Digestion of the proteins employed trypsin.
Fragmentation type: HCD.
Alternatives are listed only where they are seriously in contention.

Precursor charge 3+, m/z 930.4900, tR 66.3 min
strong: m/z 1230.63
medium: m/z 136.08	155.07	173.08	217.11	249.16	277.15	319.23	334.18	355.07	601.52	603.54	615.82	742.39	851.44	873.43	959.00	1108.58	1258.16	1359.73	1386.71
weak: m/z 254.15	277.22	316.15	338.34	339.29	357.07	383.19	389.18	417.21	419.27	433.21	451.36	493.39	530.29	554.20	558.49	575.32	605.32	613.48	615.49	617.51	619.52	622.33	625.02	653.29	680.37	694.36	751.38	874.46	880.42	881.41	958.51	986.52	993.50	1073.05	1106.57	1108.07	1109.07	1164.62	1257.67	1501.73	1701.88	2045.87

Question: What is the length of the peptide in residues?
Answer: 25 residues.

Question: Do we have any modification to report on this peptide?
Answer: The answer is no.

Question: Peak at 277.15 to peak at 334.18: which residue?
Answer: Peak-to-peak difference 57.03; matches glycine (G), residue mass 57.02.

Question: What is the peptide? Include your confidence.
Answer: LYGLQADITISLDGVPFLMHDTTLR, confident

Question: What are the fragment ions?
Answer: y5 at 605.32, y6 +H at 742.39, y7 +M at 873.43, y8 +L at 986.52, y10 +PF at 1230.63, y10²⁺ at 615.82, y12 +GV at 1386.71, y13 +D at 1501.73, y13²⁺ at 751.38, y15 +SL at 1701.88, y15²⁺ at 851.44, y17²⁺ +TI at 958.51, y20²⁺ +ADI at 1108.07, b2 +LY at 277.15, b3 +G at 334.18, b5 +LQ at 575.32, b8 +ADI at 874.46, a2 at 249.16, internal GVP at 254.15, internal SLD at 316.15, immonium Y at 136.08

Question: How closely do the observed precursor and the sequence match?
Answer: Computed m/z 930.4896, giving +0.4 ppm error.

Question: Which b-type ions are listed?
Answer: b2, b3, b5 and b8.

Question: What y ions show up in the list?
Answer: y5, y6, y7, y8, y10, y12, y13, y15, y17 and y20.

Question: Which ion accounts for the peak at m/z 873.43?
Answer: At m/z 873.43: y7, corresponding to the last 7 residues (MHDTTLR), charge 1+.